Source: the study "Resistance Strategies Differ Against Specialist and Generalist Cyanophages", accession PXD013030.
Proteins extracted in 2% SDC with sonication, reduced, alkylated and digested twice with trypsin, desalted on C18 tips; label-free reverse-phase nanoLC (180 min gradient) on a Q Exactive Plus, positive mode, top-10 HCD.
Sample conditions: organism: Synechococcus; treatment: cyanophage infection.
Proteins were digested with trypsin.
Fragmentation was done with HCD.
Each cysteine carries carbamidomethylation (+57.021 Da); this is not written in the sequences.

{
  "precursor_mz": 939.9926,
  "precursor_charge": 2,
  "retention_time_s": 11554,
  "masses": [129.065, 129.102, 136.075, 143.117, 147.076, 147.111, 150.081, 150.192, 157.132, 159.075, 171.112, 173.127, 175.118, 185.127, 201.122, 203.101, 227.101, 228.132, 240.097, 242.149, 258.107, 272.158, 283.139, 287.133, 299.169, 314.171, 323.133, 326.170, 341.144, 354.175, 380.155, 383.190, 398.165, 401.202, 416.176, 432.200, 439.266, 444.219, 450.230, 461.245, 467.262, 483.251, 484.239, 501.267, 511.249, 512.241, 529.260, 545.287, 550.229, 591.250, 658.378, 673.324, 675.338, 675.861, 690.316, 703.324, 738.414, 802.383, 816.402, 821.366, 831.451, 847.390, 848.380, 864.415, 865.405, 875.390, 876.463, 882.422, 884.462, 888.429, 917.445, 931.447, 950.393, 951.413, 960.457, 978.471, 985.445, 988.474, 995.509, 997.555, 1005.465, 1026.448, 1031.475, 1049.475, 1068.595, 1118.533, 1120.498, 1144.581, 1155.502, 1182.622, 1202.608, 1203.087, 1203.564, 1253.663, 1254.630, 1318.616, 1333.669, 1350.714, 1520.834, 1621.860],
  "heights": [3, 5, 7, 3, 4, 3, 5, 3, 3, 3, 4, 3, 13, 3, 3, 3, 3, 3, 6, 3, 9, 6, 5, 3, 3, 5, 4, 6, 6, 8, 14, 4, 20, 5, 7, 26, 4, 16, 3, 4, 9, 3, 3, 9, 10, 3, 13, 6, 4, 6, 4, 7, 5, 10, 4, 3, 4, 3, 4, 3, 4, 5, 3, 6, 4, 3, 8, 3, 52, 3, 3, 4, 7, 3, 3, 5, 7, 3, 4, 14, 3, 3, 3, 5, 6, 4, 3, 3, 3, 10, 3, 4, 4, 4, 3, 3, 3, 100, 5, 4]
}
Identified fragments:
internal GL-CO 143.117
internal AL-CO 157.132
internal TG 159.075
internal GL 171.112
y1 175.118
internal AL 185.127
internal PE 227.101
b2-H2O 240.097
b2 258.107
internal TGL 272.158
internal PAN 283.139
internal QTG 287.133
internal NAL 299.169
b3-H2O 341.144
internal PANA 354.175
b4-H2O 398.165
b4 416.176
y3 432.200
internal PANAL 467.262
a5 501.267
b5-H2O 511.249
b5-NH3 512.241
b5 529.260
y4 545.287
y5 658.378
y12++ 675.861
b9-H2O 864.415
b9-NH3 865.405
b9 882.422
y7 884.462
b10-NH3 978.471
b10 995.509
y8 997.555
y9 1068.595
y10 1182.622
y11 1253.663
y12-NH3 1333.669
y12 1350.714
y14 1520.834
y15 1621.860
Proposed sequence: EQTGLPANALPELLPCR
Posterior probability: 0.99
Matched intensity: 62% | Bond coverage: 13 of 16 | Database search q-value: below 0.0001